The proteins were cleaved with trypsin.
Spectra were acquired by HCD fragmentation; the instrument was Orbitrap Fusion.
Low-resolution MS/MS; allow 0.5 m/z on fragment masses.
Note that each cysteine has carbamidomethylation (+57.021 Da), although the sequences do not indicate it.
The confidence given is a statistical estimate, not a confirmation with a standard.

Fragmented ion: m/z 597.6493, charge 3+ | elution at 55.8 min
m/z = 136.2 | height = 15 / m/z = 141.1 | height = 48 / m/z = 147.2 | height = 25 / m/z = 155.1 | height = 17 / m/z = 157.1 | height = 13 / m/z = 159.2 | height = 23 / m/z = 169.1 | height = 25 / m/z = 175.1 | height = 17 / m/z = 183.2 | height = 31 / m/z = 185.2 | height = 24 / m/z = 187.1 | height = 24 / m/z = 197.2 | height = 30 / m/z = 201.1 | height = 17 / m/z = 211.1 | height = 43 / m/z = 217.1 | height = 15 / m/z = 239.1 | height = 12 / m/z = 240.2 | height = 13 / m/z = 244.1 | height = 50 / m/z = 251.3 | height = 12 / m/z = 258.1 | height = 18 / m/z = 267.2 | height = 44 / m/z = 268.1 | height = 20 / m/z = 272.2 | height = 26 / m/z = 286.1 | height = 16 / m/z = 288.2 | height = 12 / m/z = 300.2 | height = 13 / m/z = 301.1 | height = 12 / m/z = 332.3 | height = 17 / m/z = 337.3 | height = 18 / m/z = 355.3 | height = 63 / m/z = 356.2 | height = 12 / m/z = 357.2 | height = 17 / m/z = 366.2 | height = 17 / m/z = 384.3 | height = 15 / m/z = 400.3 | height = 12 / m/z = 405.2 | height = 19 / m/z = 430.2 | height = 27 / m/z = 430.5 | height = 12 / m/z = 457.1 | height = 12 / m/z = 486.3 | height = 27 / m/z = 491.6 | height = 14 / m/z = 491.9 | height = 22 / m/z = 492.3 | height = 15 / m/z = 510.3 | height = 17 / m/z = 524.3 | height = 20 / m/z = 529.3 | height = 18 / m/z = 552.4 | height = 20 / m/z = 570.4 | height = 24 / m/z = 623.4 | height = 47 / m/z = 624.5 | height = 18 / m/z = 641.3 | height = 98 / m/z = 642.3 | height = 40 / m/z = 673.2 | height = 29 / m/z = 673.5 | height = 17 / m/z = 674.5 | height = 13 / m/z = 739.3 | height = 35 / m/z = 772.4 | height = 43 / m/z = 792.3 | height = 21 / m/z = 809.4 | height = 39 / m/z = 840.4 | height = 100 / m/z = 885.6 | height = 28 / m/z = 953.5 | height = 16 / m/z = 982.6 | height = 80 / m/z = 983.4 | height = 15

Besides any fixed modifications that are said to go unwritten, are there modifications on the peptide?
Yes; formylation on the N-terminus.

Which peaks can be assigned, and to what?
y1 147.2, y2 244.1, y4 510.3, y5 673.5, y5++ 337.3, y6 772.4, y7 885.6, y8 982.6, y8++ 491.9, b1 157.1, b3 384.3, b5 570.4, b8 809.4, b8++ 405.2, y3-H2O 355.3, b2-H2O 267.2, b3-H2O 366.2, b6-H2O 623.4, b6 or b12++ 641.3, Y immonium 136.2, b6-H2O isotope 624.5, y8 isotope 983.4

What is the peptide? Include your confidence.
(+27.99)-QKVDAAPAPIVYHEPK 0.90

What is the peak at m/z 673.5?
The signal at m/z 673.5 corresponds to y5, namely the last 5 residues (YHEPK), charge 1+.

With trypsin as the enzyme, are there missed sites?
1 in total, after K2.

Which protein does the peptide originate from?
PseI/NeuA/B-like domain-containing protein (AB1Y20_020291, A0AB34JWN8), residues 6 to 21 (shared; other genes: 1).